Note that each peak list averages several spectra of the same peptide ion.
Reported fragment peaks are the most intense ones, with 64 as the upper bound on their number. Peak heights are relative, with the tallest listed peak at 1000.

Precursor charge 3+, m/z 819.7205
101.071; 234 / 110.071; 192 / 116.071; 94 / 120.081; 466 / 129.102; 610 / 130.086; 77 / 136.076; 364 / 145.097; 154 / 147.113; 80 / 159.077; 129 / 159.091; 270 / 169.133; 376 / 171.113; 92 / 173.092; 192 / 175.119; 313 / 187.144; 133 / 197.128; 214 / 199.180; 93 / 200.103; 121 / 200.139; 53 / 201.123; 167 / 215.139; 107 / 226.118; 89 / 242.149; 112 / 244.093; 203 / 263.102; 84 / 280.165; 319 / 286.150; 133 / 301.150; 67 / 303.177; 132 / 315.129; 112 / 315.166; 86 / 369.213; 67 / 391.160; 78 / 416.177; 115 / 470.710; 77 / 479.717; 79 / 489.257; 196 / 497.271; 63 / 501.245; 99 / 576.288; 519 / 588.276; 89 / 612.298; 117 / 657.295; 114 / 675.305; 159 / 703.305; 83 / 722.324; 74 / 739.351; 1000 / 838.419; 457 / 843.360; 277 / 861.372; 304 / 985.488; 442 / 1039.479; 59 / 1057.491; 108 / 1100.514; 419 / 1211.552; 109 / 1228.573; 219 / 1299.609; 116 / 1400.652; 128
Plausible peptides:
* DAKWSDGTPVTAQDFVYSWQR 99%
PTMs: none; Chemical formula: C111H157N29O35; Share of listed intensity explained: 81%; Backbone bonds with an ion: 17 of 20; Source protein: Periplasmic oligopeptide-binding protein OppA (oppA, P23843); Protein positions: 105-125; Species: Escherichia coli
Fragment matches: 101.071 (immonium Q) | 120.081 (immonium F) | 136.076 (immonium Y) | 145.097 (internal TA-CO) | 159.077 (a2) | 159.091 (immonium W) | 169.133 (internal PV-CO) | 173.092 (internal TA) | 175.119 (y1) | 197.128 (internal PV) | 200.103 (internal AQ) | 200.139 (internal AK) | 201.123 (internal VT) | 244.093 (internal QD) | 263.102 (internal DF) | 286.150 (y2-NH3) | 301.150 (internal TAQ) | 303.177 (y2) | 315.129 (internal AQD) | 315.166 (b3) | 369.213 (internal PVTA) | 391.160 (internal QDF) | 416.177 (internal TAQD) | 470.710 (b9-H2O(2+)) | 479.717 (b9(2+)) | 489.257 (y3) | 497.271 (internal PVTAQ) | 501.245 (b4) | 576.288 (y4) | 588.276 (b5) | 612.298 (internal PVTAQD) | 675.305 (a6) | 703.305 (b6) | 722.324 (y5-NH3) | 739.351 (y5) | 838.419 (y6) | 843.360 (b8-H2O) | 861.372 (b8) | 985.488 (y7) | 1039.479 (b10-H2O) | 1057.491 (b10) | 1100.514 (y8) | 1228.573 (y9) | 1299.609 (y10) | 1400.652 (y11)

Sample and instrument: The sample was taken from Escherichia coli. Fragmentation was done with HCD.